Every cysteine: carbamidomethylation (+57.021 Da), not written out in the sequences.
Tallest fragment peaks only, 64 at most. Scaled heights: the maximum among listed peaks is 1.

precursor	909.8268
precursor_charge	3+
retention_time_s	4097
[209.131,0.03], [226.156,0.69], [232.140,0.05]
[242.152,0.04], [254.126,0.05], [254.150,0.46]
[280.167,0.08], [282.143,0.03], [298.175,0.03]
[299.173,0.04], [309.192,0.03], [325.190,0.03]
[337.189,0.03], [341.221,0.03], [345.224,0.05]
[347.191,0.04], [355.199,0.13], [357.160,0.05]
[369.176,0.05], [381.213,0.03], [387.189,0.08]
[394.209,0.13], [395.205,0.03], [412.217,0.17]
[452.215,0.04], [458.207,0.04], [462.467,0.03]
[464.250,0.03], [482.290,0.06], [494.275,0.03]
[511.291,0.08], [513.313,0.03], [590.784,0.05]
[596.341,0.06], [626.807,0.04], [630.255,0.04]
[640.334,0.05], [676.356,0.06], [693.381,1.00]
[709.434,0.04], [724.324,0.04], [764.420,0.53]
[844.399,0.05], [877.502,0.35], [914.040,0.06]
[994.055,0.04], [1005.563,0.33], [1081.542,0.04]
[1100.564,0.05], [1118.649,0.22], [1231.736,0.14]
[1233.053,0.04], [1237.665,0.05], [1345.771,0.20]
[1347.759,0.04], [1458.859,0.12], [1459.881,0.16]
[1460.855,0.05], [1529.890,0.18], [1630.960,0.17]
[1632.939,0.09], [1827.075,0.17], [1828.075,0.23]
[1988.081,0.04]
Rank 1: [Delta:H(2)C(2)]-NITGVETCPVTALNLLQLAPGGHLGR
ID confidence: 90%
Modified residues: an acetaldehyde adduct on the N-terminus | Precursor mass error: +1.8 ppm | Share of listed intensity explained: 85% | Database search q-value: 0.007 | Measured neutral mass: 2726.459 Da
Fragment assignments: 232.14 -> y2; 345.22 -> y3; 482.29 -> y4; 693.38 -> y7; 347.19 -> y7++; 764.42 -> y8; 877.50 -> y9; 1005.56 -> y10; 1118.65 -> y11; 1231.74 -> y12; 1345.77 -> y13; 1458.86 -> y14; 1529.89 -> y15; 1630.96 -> y16; 1827.08 -> y18; 914.04 -> y18++; 994.06 -> y19++; 1237.67 -> y24++; 254.15 -> b2; 355.20 -> b3; 412.22 -> b4; 511.29 -> b5; 640.33 -> b6; 676.36 -> y7-NH3; 1100.56 -> y21-NH3++; 337.19 -> b3-H2O; 394.21 -> b4-H2O; 226.16 -> a2; 242.15 -> LQ internal; 280.17 -> PVT-H2O internal; 298.18 -> PVT internal; 299.17 -> ALN internal; 341.22 -> LNL internal; 357.16 -> CPV internal; 387.19 -> TGVE internal; 458.21 -> TCPV internal; 596.34 -> PVTALN internal; 1828.08 -> y18 13C

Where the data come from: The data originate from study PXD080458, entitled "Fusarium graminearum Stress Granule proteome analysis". Source species: Fusarium graminearum. Experimental condition: extract: stress granule-enriched fraction. The protease here was trypsin. The instrument used was Q Exactive.